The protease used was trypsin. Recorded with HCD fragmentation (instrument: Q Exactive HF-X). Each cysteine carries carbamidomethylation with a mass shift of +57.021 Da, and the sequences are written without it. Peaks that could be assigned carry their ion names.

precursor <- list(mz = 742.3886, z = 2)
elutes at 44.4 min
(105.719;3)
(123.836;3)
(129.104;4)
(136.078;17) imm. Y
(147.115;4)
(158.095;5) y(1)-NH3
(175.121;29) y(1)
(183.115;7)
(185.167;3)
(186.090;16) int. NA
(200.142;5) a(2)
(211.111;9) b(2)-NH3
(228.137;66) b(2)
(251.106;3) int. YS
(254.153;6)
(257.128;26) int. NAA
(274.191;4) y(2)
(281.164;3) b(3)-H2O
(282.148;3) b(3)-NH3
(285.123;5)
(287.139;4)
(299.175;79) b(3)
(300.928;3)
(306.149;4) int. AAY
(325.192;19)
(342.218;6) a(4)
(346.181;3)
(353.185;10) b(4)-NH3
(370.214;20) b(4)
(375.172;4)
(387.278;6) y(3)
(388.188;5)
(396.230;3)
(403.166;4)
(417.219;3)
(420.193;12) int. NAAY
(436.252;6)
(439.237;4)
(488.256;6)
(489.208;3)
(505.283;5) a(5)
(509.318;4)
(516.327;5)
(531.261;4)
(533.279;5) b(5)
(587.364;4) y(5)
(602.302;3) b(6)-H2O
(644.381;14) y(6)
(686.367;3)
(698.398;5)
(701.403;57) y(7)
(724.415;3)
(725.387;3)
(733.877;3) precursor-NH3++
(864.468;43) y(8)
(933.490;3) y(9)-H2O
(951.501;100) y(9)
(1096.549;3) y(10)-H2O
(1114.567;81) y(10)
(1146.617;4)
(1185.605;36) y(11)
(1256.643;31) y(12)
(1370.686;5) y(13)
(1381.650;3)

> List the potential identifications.
#1 INAAYSYGGAELVR	99%

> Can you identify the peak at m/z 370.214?
Ion b(4) is the peak at m/z 370.214: the first 4 residues (INAA), charge 1+.